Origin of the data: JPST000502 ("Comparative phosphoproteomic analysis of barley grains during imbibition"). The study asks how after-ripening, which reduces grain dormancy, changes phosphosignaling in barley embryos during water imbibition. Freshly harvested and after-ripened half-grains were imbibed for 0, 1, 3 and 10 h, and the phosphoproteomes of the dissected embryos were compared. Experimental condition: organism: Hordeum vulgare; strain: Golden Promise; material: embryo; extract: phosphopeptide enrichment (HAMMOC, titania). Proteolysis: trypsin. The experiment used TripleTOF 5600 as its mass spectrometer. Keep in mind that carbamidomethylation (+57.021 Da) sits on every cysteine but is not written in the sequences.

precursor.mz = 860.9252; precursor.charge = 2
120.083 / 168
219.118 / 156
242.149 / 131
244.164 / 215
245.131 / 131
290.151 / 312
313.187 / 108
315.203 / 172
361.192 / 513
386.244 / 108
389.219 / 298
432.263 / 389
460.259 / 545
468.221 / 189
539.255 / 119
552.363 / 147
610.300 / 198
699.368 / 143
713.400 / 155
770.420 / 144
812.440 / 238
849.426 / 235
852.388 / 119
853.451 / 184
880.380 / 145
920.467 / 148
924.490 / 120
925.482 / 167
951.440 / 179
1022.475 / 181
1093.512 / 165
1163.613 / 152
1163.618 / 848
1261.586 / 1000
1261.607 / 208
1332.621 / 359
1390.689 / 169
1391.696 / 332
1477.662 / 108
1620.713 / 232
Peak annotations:
y2 +PK	244.164
y3 +A	315.203
y4 +A	386.244
y9	713.400
y10 +S(+79.97)	880.380
y11 +A	951.440
y12 +A	1022.475
y13 +A	1093.512
y15 +PA	1261.586
y16 +A	1332.621
b4	389.219
b5 +A	460.259
b9	770.420
b18	1477.662
y11-H3PO4	853.451
y12-H3PO4	924.490
y15-H3PO4	1163.618
a5	432.263
internal AVA	242.149
internal AVAA	313.187
imm. F	120.083
Top hit: FAVAAPAAAAS(+79.97)GGAAAAAPK [almost certain]
PTMs: phosphorylation on S11; Calculated monoisotopic mass: 1719.8345 Da; Precursor mass error: +0.8 ppm; Matched intensity: 59%; Backbone bonds with an ion: 10 of 19